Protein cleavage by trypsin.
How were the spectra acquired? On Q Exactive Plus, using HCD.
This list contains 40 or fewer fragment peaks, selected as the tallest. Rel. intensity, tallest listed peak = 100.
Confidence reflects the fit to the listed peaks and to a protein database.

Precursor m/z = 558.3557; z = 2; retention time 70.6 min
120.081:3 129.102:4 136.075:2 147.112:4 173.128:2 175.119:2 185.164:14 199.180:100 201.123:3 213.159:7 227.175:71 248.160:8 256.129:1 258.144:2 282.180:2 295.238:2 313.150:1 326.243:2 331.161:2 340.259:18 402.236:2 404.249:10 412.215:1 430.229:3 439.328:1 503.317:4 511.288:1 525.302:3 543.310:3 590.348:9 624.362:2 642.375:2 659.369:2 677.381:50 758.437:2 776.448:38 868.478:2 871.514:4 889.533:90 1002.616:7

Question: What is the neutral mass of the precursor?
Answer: The calculation (m/z − 1.00728) × 2 returns 1114.697 Da.

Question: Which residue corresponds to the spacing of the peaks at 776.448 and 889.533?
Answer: The separation is 113.085, consistent with leucine or isoleucine (L/I) at residue mass 113.084.

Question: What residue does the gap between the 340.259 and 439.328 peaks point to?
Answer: The two peaks differ by 99.069; this matches valine (V), residue mass 99.068.

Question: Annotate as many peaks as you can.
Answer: a2 = 199.180; y9 = 889.533; b2 = 227.175; y7 = 677.381; y8 = 776.448; b3 = 340.259; internal LV-CO = 185.164; y4 = 404.249; y6 = 590.348; y2 = 248.160; internal LV = 213.159; y10 = 1002.616; y1-H2O = 129.102; y5 = 503.317; y9-H2O = 871.514; y1 = 147.112; internal VT = 201.123; internal SSVG = 331.161; internal ILV = 326.243; internal VT-CO = 173.128; y8-H2O = 758.437; y7-H2O = 659.369; internal GVT = 258.144; b4 = 439.328

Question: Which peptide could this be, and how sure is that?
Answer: IILVSSVGVTK
Confidence in the match: 99%
Close rivals: none

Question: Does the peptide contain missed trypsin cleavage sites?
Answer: Missed sites: 0.

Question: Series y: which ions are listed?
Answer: y1, y2, y4, y5, y6, y7, y8, y9 and y10.